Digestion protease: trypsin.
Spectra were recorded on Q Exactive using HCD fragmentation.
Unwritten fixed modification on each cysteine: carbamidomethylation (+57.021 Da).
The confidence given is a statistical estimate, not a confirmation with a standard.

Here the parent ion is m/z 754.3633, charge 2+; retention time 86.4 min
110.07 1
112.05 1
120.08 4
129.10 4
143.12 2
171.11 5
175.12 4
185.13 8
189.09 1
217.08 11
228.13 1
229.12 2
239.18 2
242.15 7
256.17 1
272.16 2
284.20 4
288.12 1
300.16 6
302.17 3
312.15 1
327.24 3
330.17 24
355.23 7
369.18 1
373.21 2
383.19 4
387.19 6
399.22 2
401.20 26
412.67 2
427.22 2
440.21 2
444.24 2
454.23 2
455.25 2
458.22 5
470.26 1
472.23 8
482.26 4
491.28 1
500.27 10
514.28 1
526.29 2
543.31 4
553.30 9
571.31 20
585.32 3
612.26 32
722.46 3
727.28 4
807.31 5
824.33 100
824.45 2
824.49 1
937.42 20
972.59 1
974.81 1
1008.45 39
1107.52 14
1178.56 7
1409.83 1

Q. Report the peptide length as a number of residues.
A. Residue count: 14.

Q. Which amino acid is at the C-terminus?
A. Arginine [R].

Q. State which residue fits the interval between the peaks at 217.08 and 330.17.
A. The residue mass of leucine or isoleucine (L/I) is 113.08, which matches the gap of 113.09.

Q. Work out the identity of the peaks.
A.
175.12  y1
612.26  y5
727.28  y6
824.33  y7
412.67  y7++
937.42  y8
1008.45  y9
1107.52  y10
1178.56  y11
217.08  b2
330.17  b3
401.20  b4
500.27  b5
571.31  b6
807.31  y7-NH3
312.15  b3-H2O
383.19  b4-H2O
482.26  b5-H2O
553.30  b6-H2O
189.09  a2
302.17  a3
543.31  a6
143.12  int(AV-CO)
171.11  int(AV)
185.13  int(IA)
229.12  int(DI)
242.15  int(AVA)
284.20  int(IAV)
300.16  int(DIA)
355.23  int(IAVA)
399.22  int(DIAV)

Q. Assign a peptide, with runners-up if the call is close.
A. TDIAVAIPDGCYGR
Certainty: 99%
Not ruled out: none found

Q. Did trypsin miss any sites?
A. The peptide contains none.

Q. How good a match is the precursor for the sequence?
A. -1.1 ppm, based on a calculated m/z of 754.3641.

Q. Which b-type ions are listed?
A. b2, b3, b4, b5 and b6.

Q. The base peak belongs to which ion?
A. m/z: 824.33 | Ion: y7 | Description: the last 7 residues (PDGCYGR), charge 1+